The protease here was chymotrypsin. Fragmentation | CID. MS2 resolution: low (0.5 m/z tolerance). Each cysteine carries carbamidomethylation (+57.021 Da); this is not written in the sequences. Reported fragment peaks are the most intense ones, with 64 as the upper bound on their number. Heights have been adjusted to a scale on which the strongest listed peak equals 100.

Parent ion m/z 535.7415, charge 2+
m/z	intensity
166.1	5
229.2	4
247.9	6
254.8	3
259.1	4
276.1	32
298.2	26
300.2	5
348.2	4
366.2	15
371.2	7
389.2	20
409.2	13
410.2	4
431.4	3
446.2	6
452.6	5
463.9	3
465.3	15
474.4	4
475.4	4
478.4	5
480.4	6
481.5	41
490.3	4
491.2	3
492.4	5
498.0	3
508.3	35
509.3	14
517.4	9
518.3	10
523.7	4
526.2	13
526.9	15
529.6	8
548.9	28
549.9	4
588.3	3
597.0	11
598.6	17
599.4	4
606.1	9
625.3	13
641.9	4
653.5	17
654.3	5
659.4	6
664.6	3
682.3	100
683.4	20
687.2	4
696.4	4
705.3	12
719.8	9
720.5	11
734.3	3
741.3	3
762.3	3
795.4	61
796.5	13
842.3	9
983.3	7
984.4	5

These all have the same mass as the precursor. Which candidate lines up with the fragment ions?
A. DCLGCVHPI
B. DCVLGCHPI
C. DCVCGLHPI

Choice A (DCLGCVHPI).

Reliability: 99%
Peak identities: y2 229.2, b2 276.1, y3-H2O 348.2, y3 366.2, b3-H2O 371.2, b3 389.2, b4 446.2, y4 465.3, y8(2+) 478.4, precursor-H2O(2+) 526.9, b5-H2O 588.3, b5 606.1, y5 625.3, y6 682.3, y6 13C 683.4, b6-H2O 687.2, b6 705.3, y7 795.4, y7 13C 796.5, b7 842.3